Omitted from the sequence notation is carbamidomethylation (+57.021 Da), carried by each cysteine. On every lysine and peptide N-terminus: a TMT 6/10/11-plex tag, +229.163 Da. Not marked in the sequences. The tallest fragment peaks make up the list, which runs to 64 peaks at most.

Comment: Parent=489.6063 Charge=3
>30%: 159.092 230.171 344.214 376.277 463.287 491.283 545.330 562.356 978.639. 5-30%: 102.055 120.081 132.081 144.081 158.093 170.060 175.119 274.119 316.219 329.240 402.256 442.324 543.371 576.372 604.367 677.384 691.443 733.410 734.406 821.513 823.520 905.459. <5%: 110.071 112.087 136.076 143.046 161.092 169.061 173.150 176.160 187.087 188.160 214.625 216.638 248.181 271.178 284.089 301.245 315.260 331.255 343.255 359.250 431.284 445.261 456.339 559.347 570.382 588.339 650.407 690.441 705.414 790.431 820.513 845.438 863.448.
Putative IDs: {"NFLEGDWK": "99%"}
Elemental formula: C63[13C]8H105N13[15N]2O18 | Theoretical neutral mass: 1465.7971 Da | Protein: Endophilin-B2 (SH3GLB2, Q9NR46) | Taxon: Homo sapiens | Observed mass: 1465.797 Da | Order not shown by the fragments: none
Marked peaks:
102.055 immonium E
120.081 immonium F
159.092 immonium W
230.171 tag ion
316.219 a1+
344.214 b1+
359.250 y1-NH3+
376.277 y1+
463.287 a2+
491.283 b2+
545.330 y2-NH3+
562.356 y2+
576.372 a3+
604.367 b3+
677.384 y3+
705.414 a4+
733.410 b4+
734.406 y4+
790.431 b5+
845.438 y5-H2O+
863.448 y5+
905.459 b6+

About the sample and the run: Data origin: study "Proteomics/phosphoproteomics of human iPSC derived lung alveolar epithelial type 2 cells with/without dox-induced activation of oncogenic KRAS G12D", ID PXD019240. Sample organism: Homo sapiens. Recorded for this sample: strain: iPSC line with NKX2-1 GFP and SFTPC tdTomato reporters; material: iPSC-derived alveolar epithelial type 2 cells; genotype: doxycycline-inducible KRAS G12D in AAVS1; extract: whole proteome; tmt mix: doxycycline vs vehicle. The peptides result from digestion with trypsin. These spectra were measured on Q Exactive HF-X. Charge deconvolution was applied to those fragments whose charge was readable.